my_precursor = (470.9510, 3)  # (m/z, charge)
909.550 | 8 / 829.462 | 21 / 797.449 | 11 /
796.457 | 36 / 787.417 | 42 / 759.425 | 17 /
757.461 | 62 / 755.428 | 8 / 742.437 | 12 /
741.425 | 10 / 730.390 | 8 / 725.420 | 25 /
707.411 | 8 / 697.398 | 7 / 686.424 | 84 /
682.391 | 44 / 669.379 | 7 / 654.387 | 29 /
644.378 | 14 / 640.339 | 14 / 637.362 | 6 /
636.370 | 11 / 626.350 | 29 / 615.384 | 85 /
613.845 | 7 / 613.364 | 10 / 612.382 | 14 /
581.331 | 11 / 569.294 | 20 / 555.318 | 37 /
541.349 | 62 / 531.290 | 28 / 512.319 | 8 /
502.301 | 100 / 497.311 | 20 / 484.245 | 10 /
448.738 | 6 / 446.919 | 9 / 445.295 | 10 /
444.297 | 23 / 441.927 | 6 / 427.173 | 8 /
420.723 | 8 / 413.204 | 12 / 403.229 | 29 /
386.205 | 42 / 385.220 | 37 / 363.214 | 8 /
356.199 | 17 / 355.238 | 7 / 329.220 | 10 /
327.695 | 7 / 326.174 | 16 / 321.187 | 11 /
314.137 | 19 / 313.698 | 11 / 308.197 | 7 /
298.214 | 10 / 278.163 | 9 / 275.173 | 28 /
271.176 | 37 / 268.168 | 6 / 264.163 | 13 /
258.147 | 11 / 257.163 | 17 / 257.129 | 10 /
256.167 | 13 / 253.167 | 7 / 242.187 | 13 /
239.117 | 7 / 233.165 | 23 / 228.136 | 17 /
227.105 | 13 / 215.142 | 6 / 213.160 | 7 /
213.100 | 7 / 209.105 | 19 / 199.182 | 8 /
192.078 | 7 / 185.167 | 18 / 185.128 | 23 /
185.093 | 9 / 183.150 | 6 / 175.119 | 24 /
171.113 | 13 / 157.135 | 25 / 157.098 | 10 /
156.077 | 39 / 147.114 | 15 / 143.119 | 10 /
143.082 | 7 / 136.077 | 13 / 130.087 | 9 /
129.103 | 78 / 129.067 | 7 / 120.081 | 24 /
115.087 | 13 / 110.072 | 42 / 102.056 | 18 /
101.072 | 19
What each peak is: 147.114: y1 +K | 275.173: y2 +Q | 403.229: y3 +Q | 502.301: y4 +V | 615.384: y5 +L | 308.197: y5++ | 686.424: y6 +A | 757.461: y7 +A | 242.187: b2 +LK | 329.220: b3 +S | 555.318: b5 +PE | 278.163: b5++ | 654.387: b6 +V | 327.695: b6++ | 725.420: b7 +A | 363.214: b7++ | 796.457: b8 +A | 909.550: b9 +L | 129.103: y1-H2O | 130.087: y1-NH3 | 257.163: y2-H2O | 258.147: y2-NH3 | 385.220: y3-H2O | 386.205: y3-NH3 | 636.370: b6-H2O | 637.362: b6-NH3 | 707.411: b7-H2O | 256.167: int(AAL) | 314.137: int(SPE) | 326.174: int(PEV) | 355.238: int(VAAL) | 413.204: int(SPEV) | 581.331: int(PEVAAL) | 101.072: imm(Q) | 102.056: imm(E)
Ranking:
- LKSPEVAALVQQK [very high, 99%]
Mods: none | Theoretical neutral mass: 1409.8242 Da | Error: +4.9 ppm | Cleavages seen: 10 of 12 | Source protein: histidine kinase (SAMN02745219_00273, A0A1M6B1D6) | Protein positions: 135-147 | Neutral mass: 1409.831 Da | Order not fixed by the main ion series: L1-K2, P4-E5

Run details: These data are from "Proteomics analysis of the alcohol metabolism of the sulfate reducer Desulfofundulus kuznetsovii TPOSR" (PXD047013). Organism(s): Desulfofundulus sp. TPOSR. Sample conditions: strain: TPOSR (DSM 110707); genome: GCF_011393055.1; material: cells; treatment: lactate (20 mM) as electron donor; time: mid-exponential phase. Digestion protease: trypsin. Instrument = Orbitrap Exploris 480; fragmentation = HCD.